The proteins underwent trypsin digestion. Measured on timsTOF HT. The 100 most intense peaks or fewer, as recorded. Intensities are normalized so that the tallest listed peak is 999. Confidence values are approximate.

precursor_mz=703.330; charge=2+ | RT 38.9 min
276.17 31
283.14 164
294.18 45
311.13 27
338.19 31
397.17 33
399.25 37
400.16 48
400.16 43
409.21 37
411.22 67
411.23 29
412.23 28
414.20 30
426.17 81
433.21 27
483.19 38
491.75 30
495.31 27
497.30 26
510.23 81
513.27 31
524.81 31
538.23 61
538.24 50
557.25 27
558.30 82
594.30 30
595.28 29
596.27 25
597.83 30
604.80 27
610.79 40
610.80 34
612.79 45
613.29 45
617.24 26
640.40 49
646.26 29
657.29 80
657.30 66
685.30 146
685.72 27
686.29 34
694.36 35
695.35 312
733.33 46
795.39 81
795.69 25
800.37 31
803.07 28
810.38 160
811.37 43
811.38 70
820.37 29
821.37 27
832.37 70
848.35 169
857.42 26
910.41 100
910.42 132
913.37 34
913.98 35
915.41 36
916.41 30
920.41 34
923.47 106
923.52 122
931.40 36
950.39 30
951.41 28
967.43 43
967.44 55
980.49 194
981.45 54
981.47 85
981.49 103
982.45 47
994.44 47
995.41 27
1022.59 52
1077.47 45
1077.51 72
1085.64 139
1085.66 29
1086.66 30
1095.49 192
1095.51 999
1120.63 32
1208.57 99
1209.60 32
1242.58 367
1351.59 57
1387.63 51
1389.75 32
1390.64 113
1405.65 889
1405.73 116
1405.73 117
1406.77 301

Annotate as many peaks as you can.
mz,ion
411.22,y3 +YTK
558.30,y4 +F
695.35,y5 +H
810.38,y6 +D
923.47,y7 +I
980.49,y8 +G
1095.51,y9 +N[Deamidated]
1242.58,y10 +F
426.17,b3 +YFN[Deamidated]
483.19,b4 +G
596.27,b5 +I
848.35,b7 +DH
1077.51,y9-H2O
612.79,y10-H2O++
283.14,a2
1405.65,prec
400.16,int(DHF)
433.21,int(FN[Deamidated]GI)
412.23,y3 iso1
613.29,y10-H2O++ iso1
811.38,y6 iso1
981.49,y8 iso1

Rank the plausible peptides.
1. YFN[Deamidated]GIDHFYTK	almost certain

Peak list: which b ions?
b3, b4, b5 and b7.

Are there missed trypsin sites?
No missed sites.

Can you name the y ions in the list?
y3, y4, y5, y6, y7, y8, y9 and y10.